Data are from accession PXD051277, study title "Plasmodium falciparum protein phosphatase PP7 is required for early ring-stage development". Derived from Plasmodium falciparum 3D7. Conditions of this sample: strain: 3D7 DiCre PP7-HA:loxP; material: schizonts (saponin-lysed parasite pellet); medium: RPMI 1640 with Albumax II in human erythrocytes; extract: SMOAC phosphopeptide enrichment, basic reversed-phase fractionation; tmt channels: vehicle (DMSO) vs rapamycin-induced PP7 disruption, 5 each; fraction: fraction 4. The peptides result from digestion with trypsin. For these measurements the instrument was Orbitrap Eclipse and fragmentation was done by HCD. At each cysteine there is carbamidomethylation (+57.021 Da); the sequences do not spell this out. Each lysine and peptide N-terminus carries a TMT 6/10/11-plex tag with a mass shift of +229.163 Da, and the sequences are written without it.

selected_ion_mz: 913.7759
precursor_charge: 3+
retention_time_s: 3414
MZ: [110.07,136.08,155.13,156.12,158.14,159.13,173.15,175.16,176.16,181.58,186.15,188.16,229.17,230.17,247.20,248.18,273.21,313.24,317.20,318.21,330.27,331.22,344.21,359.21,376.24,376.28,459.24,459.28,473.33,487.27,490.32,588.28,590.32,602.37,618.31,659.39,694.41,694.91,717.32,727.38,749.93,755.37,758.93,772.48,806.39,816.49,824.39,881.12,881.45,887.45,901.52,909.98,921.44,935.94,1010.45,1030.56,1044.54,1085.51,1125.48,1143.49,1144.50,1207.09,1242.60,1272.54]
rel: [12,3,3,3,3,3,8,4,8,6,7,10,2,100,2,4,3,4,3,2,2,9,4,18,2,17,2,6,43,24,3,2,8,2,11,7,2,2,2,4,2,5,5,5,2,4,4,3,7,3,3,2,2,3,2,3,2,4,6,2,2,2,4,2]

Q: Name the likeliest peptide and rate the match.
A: EQMHS[Phospho]GEDEKEELGEPK (prob. 0.99)

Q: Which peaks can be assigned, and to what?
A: 110.07 H immonium | 230.17 tag ion | 331.22 a1 | 359.21 b1 | 376.28 y1 | 459.28 a2 | 473.33 y2 | 487.27 b2 | 590.32 a3 | 602.37 y3 | 618.31 b3 | 659.39 y4 | 694.41 y8^2 | 694.91 y8^2 isotope | 727.38 a4 | 749.93 y9-H2O^2 | 755.37 b4 | 758.93 y9^2 | 772.48 y5 | 806.39 b10-H3PO4^2 | 824.39 b5-H3PO4 | 881.12 parent-H3PO4^3 | 881.45 parent-H3PO4^3 isotope | 901.52 y6 | 1010.45 b7-H3PO4 | 1030.56 y7 | 1125.48 b8-H3PO4